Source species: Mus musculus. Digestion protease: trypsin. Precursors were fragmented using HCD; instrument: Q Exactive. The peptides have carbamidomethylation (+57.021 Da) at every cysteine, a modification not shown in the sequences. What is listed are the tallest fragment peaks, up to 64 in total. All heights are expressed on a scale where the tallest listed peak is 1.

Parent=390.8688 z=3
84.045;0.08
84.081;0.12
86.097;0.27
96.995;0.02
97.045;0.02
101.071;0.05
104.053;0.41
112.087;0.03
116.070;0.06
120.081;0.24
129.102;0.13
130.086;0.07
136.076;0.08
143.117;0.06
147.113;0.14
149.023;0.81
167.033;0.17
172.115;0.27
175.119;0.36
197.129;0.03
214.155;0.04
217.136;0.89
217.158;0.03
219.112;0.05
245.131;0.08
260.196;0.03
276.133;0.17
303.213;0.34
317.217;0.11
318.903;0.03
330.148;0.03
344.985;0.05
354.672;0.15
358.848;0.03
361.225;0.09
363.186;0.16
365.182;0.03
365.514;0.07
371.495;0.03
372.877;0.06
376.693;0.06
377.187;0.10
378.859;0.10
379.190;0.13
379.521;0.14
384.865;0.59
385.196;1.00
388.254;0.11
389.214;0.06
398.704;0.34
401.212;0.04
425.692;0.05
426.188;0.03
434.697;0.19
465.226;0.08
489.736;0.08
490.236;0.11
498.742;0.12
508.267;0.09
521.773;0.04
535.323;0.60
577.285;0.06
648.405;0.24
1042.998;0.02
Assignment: no reliable match